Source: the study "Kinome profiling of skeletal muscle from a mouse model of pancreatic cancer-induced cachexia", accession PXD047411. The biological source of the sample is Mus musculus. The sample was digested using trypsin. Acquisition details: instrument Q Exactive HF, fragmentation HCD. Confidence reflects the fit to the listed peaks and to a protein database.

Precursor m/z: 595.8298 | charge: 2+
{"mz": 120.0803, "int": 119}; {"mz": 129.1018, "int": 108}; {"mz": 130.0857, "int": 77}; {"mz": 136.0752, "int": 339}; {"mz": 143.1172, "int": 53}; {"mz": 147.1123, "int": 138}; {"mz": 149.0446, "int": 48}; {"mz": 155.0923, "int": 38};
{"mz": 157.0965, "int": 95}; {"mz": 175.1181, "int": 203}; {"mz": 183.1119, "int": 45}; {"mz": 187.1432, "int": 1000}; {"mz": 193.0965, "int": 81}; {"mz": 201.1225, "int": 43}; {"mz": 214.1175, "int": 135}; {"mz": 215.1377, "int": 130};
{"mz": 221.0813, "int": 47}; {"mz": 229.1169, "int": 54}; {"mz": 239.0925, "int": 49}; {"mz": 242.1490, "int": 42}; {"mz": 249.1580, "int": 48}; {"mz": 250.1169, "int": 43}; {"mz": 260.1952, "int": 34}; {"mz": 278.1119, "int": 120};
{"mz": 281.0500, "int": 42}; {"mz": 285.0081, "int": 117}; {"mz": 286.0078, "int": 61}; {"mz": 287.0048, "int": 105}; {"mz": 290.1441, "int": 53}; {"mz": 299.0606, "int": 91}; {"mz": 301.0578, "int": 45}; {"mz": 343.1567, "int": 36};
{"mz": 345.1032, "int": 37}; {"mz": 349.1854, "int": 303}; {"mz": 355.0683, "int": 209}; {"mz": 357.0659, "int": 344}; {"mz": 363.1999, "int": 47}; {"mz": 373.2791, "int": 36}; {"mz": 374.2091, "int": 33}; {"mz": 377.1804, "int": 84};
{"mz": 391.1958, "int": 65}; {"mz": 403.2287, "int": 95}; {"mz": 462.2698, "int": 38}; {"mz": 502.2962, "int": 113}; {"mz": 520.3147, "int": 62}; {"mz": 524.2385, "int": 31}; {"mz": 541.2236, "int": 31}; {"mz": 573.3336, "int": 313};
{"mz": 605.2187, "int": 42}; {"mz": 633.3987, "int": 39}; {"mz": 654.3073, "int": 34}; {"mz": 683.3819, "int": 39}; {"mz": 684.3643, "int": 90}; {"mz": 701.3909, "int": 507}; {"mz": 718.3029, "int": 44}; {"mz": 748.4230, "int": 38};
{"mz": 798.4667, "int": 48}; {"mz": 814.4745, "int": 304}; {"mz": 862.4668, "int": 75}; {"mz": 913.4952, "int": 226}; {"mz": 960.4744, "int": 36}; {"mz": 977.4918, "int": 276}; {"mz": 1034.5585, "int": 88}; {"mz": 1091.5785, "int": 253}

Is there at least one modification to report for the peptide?
No.

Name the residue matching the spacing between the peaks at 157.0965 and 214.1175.
The separation is 57.0210, consistent with glycine (G) at residue mass 57.0215.

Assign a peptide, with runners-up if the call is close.
VGGYIQAVLDR (0.99)

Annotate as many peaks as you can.
129.1018 -> a2; 136.0752 -> Y immonium; 157.0965 -> b2; 175.1181 -> y1; 214.1175 -> b3; 278.1119 -> internal GGY; 290.1441 -> y2; 349.1854 -> a4; 377.1804 -> b4; 391.1958 -> internal GGYI; 403.2287 -> y3; 502.2962 -> y4; 573.3336 -> y5; 683.3819 -> y6-H2O; 684.3643 -> y6-NH3; 701.3909 -> y6; 814.4745 -> y7; 1034.5585 -> y9; 1091.5785 -> y10